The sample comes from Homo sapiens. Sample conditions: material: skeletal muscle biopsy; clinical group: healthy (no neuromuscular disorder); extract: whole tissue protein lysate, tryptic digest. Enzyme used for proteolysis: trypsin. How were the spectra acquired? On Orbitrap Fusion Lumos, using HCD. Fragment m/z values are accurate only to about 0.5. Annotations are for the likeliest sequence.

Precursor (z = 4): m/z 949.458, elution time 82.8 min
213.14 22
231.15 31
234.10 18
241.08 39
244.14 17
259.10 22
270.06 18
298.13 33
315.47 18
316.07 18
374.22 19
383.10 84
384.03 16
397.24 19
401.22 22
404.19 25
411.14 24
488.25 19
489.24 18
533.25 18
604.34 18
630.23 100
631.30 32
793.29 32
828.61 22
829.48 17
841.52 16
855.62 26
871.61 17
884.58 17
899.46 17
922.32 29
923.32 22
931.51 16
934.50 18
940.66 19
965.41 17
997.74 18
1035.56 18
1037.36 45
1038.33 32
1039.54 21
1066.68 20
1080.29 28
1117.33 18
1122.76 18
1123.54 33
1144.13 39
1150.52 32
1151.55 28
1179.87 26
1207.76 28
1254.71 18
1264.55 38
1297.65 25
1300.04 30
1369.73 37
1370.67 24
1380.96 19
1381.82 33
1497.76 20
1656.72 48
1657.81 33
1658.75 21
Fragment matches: y2 (234.10), y4 (404.19), y5 (533.25), y6 (630.23), y7 (793.29), y7^2+ (397.24), y8 (922.32), y9 (1037.36), y10 (1150.52), y11 (1297.65), y14 (1656.72), y20^2+ (1144.13), y22^2+ (1264.55), y23^2+ (1300.04), y24^2+ (1381.82), y29^3+ (1122.76), y31^3+ (1179.87), b2 (259.10), b2-18 (241.08), b4-18 (411.14), b3 or y3-17 (316.07), y6 M+1 (631.30), y9 M+1 (1038.33), y10 M+1 (1151.55), y14 M+1 (1657.81)
First choice: EEGIENFDVYAIKPGHPLQ[Deamidated]PDFFLDEYPEAVSK (prob. 70%)
Precursor neutral mass: 3793.803 Da